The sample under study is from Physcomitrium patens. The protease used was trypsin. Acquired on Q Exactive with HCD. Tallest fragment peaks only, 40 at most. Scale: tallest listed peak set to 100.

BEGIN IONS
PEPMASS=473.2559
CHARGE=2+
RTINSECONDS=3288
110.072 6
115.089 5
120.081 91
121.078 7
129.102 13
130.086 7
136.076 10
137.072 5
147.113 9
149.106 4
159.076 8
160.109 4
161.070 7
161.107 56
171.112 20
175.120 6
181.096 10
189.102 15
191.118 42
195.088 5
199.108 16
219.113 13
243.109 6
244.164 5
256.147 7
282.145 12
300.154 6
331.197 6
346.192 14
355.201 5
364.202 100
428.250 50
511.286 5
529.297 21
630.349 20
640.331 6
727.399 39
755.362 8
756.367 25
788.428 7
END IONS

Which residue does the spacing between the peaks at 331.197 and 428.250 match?
Taking the difference yields 97.053, in agreement with proline (P), residue mass 97.053.

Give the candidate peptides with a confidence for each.
- FAPTTPPSK (0.99)

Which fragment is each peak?
120.081: immonium F
129.102: y1-H2O
130.086: y1-NH3
147.113: y1
171.112: int(PT-CO)
181.096: int(PT-H2O)
191.118: a2
199.108: int(PT)
219.113: b2
256.147: y5-H2O 2+
282.145: int(PPS)
300.154: int(PTT)
331.197: y3
355.201: y7-H2O 2+
364.202: y7 2+
428.250: y4
511.286: y5-H2O
529.297: y5
630.349: y6
727.399: y7